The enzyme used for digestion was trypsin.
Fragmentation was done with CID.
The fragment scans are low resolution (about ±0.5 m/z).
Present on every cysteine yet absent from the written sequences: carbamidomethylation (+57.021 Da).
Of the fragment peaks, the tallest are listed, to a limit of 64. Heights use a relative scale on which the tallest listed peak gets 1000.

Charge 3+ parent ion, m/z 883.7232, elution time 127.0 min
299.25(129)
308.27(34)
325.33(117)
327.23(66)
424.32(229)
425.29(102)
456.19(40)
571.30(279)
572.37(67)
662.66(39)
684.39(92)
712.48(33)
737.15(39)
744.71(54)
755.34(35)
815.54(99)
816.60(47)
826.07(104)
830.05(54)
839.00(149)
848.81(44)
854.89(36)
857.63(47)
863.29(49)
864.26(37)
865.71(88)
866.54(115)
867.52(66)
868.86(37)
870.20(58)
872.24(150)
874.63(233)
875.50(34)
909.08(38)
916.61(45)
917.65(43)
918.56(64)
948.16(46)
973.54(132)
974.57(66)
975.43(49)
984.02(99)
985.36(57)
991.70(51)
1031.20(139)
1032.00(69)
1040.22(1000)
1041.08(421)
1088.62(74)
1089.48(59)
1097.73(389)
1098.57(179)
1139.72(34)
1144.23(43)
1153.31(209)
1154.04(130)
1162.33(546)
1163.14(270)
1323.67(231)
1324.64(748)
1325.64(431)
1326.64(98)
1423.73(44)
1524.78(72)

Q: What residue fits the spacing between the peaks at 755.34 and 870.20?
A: The spacing of 114.86 matches aspartate (D), whose residue mass is 115.03.

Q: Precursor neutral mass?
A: 2648.148 Da, the result of (m/z minus 1.00728) times 3.

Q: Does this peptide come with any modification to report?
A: No, there is none to report.

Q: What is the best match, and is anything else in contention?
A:
- YYEDPSDEYRDNEGTMLPLWR | 99%

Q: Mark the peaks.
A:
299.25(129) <a2>
308.27(34) <n/a>
325.33(117) <n/a>
327.23(66) <b2>
424.32(229) <n/a>
425.29(102) <n/a>
456.19(40) <b3>
571.30(279) <y4 or b4>
572.37(67) <n/a>
662.66(39) <n/a>
684.39(92) <y5>
712.48(33) <n/a>
737.15(39) <n/a>
744.71(54) <y12 2+>
755.34(35) <b6>
815.54(99) <y6>
816.60(47) <y6 M+1>
826.07(104) <y13 2+>
830.05(54) <n/a>
839.00(149) <b13 2+>
848.81(44) <n/a>
854.89(36) <n/a>
857.63(47) <n/a>
863.29(49) <n/a>
864.26(37) <n/a>
865.71(88) <n/a>
866.54(115) <n/a>
867.52(66) <n/a>
868.86(37) <n/a>
870.20(58) <b7>
872.24(150) <n/a>
874.63(233) <n/a>
875.50(34) <n/a>
909.08(38) <n/a>
916.61(45) <y7>
917.65(43) <n/a>
918.56(64) <n/a>
948.16(46) <y15 2+>
973.54(132) <y8>
974.57(66) <y8 M+1>
975.43(49) <n/a>
984.02(99) <n/a>
985.36(57) <n/a>
991.70(51) <y16 2+>
1031.20(139) <b17-H2O 2+ or y17-H2O 2+>
1032.00(69) <n/a>
1040.22(1000) <y17 2+ or b17 2+>
1041.08(421) <n/a>
1088.62(74) <n/a>
1089.48(59) <n/a>
1097.73(389) <y18 2+>
1098.57(179) <n/a>
1139.72(34) <n/a>
1144.23(43) <n/a>
1153.31(209) <n/a>
1154.04(130) <n/a>
1162.33(546) <b9 or y19 2+>
1163.14(270) <n/a>
1323.67(231) <n/a>
1324.64(748) <n/a>
1325.64(431) <n/a>
1326.64(98) <n/a>
1423.73(44) <n/a>
1524.78(72) <n/a>

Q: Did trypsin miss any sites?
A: Cleavage was missed after R10, for a total of 1.